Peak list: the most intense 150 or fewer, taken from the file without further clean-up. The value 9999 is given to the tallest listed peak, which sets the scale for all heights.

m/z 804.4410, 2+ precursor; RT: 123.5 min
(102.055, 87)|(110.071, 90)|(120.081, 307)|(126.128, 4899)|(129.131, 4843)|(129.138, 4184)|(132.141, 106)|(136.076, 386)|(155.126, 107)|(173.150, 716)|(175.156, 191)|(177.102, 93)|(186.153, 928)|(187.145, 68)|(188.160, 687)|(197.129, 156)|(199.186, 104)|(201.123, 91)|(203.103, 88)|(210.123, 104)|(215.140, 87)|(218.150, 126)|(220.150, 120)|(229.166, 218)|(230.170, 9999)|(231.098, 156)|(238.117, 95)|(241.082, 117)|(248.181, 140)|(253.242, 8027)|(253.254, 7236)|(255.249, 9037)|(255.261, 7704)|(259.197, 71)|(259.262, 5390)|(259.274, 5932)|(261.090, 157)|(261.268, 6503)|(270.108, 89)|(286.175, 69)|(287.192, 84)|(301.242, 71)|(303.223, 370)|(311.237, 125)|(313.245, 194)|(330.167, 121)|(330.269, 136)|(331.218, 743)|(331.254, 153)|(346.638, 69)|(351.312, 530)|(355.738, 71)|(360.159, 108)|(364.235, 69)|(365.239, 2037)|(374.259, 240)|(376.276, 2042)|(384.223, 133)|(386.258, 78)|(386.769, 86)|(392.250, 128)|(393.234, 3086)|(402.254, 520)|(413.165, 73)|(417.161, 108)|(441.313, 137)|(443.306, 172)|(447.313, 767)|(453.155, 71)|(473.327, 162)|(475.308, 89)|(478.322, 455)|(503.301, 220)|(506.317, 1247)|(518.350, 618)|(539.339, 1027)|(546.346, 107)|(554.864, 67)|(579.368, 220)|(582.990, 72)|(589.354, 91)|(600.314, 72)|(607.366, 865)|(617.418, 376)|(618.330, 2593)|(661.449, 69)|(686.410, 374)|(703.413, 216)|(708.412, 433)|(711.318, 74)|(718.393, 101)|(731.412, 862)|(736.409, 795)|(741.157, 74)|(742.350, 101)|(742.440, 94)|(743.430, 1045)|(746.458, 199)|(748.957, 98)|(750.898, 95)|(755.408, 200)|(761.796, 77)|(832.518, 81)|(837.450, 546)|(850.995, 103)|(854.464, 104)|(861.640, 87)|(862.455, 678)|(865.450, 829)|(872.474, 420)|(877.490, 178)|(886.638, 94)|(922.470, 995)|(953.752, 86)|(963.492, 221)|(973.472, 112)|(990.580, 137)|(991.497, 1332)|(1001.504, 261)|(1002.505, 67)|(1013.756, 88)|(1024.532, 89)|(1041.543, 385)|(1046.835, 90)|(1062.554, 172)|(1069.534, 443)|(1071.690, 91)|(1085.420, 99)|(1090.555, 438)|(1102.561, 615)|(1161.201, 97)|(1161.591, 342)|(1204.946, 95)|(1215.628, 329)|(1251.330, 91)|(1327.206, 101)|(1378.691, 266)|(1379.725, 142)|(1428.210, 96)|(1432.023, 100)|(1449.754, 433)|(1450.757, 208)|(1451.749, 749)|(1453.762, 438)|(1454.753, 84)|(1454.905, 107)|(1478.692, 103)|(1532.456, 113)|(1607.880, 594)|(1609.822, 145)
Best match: [TMT6plex]-YLTEEGFYK[TMT6plex]
Probability correct: 99%
Other candidates: none close
Chemical formula: C71[13C]8H116N12[15N]2O21
Theoretical neutral mass: 1606.8649 Da
Intensity explained: 37%
Backbone bonds with an ion: 8 of 8
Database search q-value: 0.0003
Observed mass: 1606.867 Da
Fragment assignments: 102.06 (E immonium); 120.08 (F immonium); 126.13 (tag reporter); 129.13 (tag reporter); 129.14 (tag reporter); 136.08 (Y immonium); 230.17 (tag ion); 365.24 (a1); 376.28 (y1); 393.23 (b1); 478.32 (a2); 506.32 (b2); 539.34 (y2); 579.37 (a3); 589.35 (b3-H2O); 607.37 (b3); 686.41 (y3); 708.41 (a4); 718.39 (b4-H2O); 736.41 (b4); 743.43 (y4); 837.45 (a5); 854.46 (y5-H2O); 865.45 (b5); 872.47 (y5); 922.47 (b6); 1041.54 (a7); 1069.53 (b7); 1102.56 (y7); 1607.88 (precursor)
Another precursor seems to contribute: [TMT6plex]-TATDLMEVAAK[TMT6plex], charge 2, m/z 804.46; its peaks: 402.25 (b2); 447.31 (y2); 503.30 (b3); 518.35 (y3); 617.42 (y4); 618.33 (b4); 731.41 (b5); 746.46 (y5); 862.46 (b6); 990.58 (y7); 991.50 (b7)

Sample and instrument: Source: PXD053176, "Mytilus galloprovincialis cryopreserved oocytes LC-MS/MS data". The sample comes from Mytilus galloprovincialis. Conditions of this sample: material: oocytes; multiplexed conditions: seawater control, DMSO 1.5 M, ethylene glycol 1.5 M, each cryoprotectant with flash freezing or monitored slow freezing; fraction: 4. Enzymatic digestion was performed using trypsin. Measurements were performed with LTQ Orbitrap Elite as the instrument.